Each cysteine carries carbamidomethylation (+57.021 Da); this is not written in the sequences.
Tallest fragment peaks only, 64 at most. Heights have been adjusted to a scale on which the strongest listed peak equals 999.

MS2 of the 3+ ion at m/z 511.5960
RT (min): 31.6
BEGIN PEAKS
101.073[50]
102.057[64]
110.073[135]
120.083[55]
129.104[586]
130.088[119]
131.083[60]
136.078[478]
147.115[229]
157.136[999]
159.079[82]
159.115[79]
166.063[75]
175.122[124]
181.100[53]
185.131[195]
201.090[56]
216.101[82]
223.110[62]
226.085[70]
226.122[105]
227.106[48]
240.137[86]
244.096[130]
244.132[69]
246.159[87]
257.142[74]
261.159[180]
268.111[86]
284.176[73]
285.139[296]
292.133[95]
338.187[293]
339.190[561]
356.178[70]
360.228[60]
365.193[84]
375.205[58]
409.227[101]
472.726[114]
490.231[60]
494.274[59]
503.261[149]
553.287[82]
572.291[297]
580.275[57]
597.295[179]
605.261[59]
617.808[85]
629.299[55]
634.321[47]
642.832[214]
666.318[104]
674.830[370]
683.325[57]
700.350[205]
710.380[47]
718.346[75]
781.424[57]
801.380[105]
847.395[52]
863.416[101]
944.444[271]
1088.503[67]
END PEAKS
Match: AINEMM(+15.99)DRPVVNK
Certainty: 0.55
Alternatives: AINEM(+15.99)MDRPVVNK - 0.45
From protein: tRNA 5-hydroxyuridine methyltransferase (trmR, A0AAW9JVG7)
Position in protein: 2-14
Protein's organism: Carnobacterium maltaromaticum
Annotation (top candidate):
BEGIN PEAKS
101.073[50] = n/a
102.057[64] = E immonium
110.073[135] = n/a
120.083[55] = n/a
129.104[586] = y1-H2O+
130.088[119] = y1-NH3+
131.083[60] = y2++
136.078[478] = n/a
147.115[229] = y1+
157.136[999] = a2+
159.079[82] = n/a
159.115[79] = n/a
166.063[75] = n/a
175.122[124] = n/a
181.100[53] = n/a
185.131[195] = b2+
201.090[56] = n/a
216.101[82] = n/a
223.110[62] = n/a
226.085[70] = n/a
226.122[105] = n/a
227.106[48] = n/a
240.137[86] = n/a
244.096[130] = n/a
244.132[69] = y2-NH3+
246.159[87] = n/a
257.142[74] = n/a
261.159[180] = y2+
268.111[86] = n/a
284.176[73] = n/a
285.139[296] = n/a
292.133[95] = n/a
338.187[293] = n/a
339.190[561] = n/a
356.178[70] = n/a
360.228[60] = y3+
365.193[84] = n/a
375.205[58] = n/a
409.227[101] = n/a
472.726[114] = n/a
490.231[60] = n/a
494.274[59] = n/a
503.261[149] = n/a
553.287[82] = y9++
572.291[297] = n/a
580.275[57] = n/a
597.295[179] = n/a
605.261[59] = n/a
617.808[85] = y10++
629.299[55] = n/a
634.321[47] = n/a
642.832[214] = y11-CH4SO++
666.318[104] = y11-NH3++
674.830[370] = y11++
683.325[57] = n/a
700.350[205] = n/a
710.380[47] = n/a
718.346[75] = n/a
781.424[57] = n/a
801.380[105] = n/a
847.395[52] = n/a
863.416[101] = n/a
944.444[271] = n/a
1088.503[67] = n/a
END PEAKS

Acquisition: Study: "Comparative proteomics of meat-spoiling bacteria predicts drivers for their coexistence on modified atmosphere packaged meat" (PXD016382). Proteins were proteolysed with trypsin. Instrument: Q Exactive HF-X, HCD.